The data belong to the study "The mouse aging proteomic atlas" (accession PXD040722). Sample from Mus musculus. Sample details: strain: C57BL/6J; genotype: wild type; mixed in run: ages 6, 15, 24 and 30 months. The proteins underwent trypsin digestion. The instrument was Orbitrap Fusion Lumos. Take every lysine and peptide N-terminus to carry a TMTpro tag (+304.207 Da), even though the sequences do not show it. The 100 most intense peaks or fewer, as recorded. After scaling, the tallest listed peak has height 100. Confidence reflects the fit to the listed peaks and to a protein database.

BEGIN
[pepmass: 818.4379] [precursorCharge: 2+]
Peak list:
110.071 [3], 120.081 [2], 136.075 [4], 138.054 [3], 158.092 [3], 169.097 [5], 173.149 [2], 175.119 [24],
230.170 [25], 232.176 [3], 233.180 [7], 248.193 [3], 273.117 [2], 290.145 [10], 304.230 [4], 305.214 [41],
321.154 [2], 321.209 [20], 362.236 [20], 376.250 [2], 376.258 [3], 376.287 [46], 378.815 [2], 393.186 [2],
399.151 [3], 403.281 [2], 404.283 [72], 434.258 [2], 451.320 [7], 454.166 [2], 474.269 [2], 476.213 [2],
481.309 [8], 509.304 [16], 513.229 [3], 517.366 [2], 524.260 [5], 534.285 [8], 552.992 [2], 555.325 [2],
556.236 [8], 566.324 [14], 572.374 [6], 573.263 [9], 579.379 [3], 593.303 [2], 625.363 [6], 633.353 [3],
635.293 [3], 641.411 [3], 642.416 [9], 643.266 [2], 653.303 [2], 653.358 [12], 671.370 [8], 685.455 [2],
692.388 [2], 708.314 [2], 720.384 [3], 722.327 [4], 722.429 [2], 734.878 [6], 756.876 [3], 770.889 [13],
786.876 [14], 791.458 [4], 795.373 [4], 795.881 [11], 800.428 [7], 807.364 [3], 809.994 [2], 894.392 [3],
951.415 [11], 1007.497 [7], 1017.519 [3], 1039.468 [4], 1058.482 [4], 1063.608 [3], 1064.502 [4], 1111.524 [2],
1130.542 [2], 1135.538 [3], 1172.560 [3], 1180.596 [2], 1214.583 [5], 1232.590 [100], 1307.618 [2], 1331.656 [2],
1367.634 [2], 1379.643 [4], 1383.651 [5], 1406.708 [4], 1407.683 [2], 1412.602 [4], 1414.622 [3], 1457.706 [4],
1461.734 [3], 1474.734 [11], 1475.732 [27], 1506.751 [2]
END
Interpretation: VPAIGSFSPGEDR - 99%
PTMs: only the fixed ones; Theoretical neutral mass: 1634.8589 Da; Mass error: +1.4 ppm; Matched intensity: 47%; Cleavages seen: 10 of 12; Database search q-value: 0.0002; From protein: Myosin light chain kinase, smooth muscle (Mylk, Q6PDN3); Organism: Mus musculus; Residues the ladder does not order: F7-S8, G10-E11
Labelled peaks: imm. F at 120.081 | y1-NH3 at 158.092 | internal PA at 169.097 | y1 at 175.119 | y2-NH3 at 273.117 | y2 at 290.145 | tag ion at 305.214 | a1 at 376.287 | internal PGED at 399.151 | b1 at 404.283 | y4 at 476.213 | y5-NH3 at 556.236 | b3 at 572.374 | y5 at 573.263 | y6-NH3 at 643.266 | b4 at 685.455 | y7 at 807.364 | y8 at 894.392 | y9 at 951.415 | b8 at 1063.608 | y10 at 1064.502 | y11 at 1135.538 | y12-H2O at 1214.583 | y12 at 1232.590